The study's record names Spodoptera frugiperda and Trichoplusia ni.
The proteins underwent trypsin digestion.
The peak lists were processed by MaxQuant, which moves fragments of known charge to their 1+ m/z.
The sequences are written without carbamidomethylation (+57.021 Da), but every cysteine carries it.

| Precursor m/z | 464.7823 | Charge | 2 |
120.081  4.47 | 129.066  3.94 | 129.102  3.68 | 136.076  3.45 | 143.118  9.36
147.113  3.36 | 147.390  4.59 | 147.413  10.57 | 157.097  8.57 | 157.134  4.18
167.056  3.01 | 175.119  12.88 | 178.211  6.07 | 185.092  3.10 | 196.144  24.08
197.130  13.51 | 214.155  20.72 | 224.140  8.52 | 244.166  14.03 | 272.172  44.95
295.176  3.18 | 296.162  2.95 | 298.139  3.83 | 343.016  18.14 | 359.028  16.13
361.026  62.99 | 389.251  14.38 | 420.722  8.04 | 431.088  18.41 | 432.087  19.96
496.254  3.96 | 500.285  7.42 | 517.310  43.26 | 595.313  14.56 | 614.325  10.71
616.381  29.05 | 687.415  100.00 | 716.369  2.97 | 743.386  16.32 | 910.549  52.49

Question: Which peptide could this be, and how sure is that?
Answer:
1. QIAVQTLR, probability 99%

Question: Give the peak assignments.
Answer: 175.12 [y1]; 389.25 [y3]; 517.31 [y4]; 616.38 [y5]; 687.42 [y6]; 500.29 [y4-NH3]; 224.14 [b2-H2O]; 295.18 [b3-H2O]; 296.16 [b3-NH3]; 214.16 [a2]

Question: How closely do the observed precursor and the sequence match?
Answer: Calculated m/z: 464.7824; error: -0.1 ppm.

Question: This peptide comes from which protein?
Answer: Nuclear hormone receptor FTZ-F1 (LOC118267427, A0A9R0EIU8, Spodoptera frugiperda), residues 191 to 198; the same sequence is also encoded elsewhere (other genes: 2).